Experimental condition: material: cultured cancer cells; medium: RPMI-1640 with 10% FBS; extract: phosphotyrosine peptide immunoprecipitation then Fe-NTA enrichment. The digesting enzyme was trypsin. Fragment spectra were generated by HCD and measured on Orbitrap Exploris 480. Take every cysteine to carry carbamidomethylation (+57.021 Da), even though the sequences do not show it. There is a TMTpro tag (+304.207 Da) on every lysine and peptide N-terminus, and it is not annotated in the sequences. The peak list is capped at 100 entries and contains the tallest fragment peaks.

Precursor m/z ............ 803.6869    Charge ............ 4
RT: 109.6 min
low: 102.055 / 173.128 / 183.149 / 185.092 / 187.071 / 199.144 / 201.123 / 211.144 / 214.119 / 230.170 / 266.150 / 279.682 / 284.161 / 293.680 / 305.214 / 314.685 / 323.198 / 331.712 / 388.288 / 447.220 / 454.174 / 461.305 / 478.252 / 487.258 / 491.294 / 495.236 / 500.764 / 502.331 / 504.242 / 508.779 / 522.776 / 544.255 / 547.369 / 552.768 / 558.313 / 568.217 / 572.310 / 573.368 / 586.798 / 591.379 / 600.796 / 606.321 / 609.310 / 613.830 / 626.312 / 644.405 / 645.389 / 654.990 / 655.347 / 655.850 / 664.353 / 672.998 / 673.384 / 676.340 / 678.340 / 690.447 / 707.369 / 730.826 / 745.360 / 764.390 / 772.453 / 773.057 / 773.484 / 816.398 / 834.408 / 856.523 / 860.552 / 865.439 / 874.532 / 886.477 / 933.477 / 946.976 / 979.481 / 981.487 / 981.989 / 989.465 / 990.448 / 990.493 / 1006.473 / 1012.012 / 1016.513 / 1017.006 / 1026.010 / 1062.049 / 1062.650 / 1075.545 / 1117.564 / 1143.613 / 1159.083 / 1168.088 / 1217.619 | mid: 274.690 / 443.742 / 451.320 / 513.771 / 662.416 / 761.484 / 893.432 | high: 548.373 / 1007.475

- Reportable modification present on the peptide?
  Yes, phosphorylation on Y9.

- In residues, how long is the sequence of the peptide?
  Peptide length = 20 residues.

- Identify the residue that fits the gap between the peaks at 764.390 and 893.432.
  The observed gap, 129.042, agrees with the residue mass of glutamate (E), 129.043.

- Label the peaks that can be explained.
    102.055 imm E
  173.128 internal VT-CO
  183.149 internal PI-CO
  187.071 internal GE
  199.144 internal VV
  201.123 internal VT
  211.144 internal PI
  214.119 internal VN
  274.690 y2^2
  305.214 intact tag
  323.198 y3-NH3^2
  331.712 y3^2
  451.320 y1
  454.174 internal PIY[Phospho]
  491.294 b1
  548.373 y2
  568.217 internal NPIY[Phospho]
  573.368 internal KSA-H2O
  591.379 internal KSA
  606.321 b2
  644.405 y3-H2O
  645.389 y3-NH3
  662.416 y3
  676.340 internal Y[Phospho]K
  690.447 internal KSAV
  707.369 b3
  761.484 y4
  764.390 b4
  834.408 internal Y[Phospho]KSA
  860.552 y5
  865.439 a5
  886.477 internal PIY[Phospho]K
  893.432 b5
  946.976 b10^2
  979.481 a6
  981.487 b11-H2O^2
  981.989 b11-H2O^2 iso1
  989.465 b6-H2O
  990.448 b6-NH3
  990.493 b11^2
  1007.475 b6
  1017.006 b12-H2O^2
  1026.010 b12^2
  1062.650 y7
  1075.545 b13^2
  1117.564 b14-NH3^2
  1168.088 b15-NH3^2
  1217.619 b8

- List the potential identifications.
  {"WDTGENPIY[Phospho]KSAVTTVVNPK": "99%"}